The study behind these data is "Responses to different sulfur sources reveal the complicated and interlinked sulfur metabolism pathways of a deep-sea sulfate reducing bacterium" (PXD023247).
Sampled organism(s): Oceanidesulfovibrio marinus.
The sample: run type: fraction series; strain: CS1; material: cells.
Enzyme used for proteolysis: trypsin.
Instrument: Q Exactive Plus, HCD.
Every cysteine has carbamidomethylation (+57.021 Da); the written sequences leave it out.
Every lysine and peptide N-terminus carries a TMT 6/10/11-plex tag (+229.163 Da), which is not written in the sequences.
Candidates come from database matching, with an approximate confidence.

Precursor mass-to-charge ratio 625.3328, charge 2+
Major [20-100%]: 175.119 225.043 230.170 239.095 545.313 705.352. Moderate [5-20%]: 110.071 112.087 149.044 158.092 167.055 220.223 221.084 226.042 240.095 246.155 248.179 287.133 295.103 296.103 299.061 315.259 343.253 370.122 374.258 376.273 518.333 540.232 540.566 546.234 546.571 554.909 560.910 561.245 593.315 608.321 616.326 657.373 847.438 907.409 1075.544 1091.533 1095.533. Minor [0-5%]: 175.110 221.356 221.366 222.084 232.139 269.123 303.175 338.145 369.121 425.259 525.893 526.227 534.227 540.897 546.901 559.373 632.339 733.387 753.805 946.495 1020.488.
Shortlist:
1. LSDSTNVER (99%)
Modified residues: only the fixed ones | Precursor mass error: -0.2 ppm | Intensity explained: 41% | Backbone bonds with an ion: 7 of 8 | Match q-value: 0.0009 | Organism: Oceanidesulfovibrio marinus | Measured neutral mass: 1248.651 Da | Residues the ladder does not order: S2-D3
Matched peaks: 112.09 is immonium R-NH3, 158.09 is y1-NH3, 175.12 is y1, 230.17 is whole tag, 287.13 is y2-NH3, 315.26 is a1, 343.25 is b1, 545.31 is b3, 616.33 is p-H2O^2+, 632.34 is b4, 705.35 is y6, 733.39 is b5, 847.44 is b6, 907.41 is y8, 946.50 is b7, 1075.54 is b8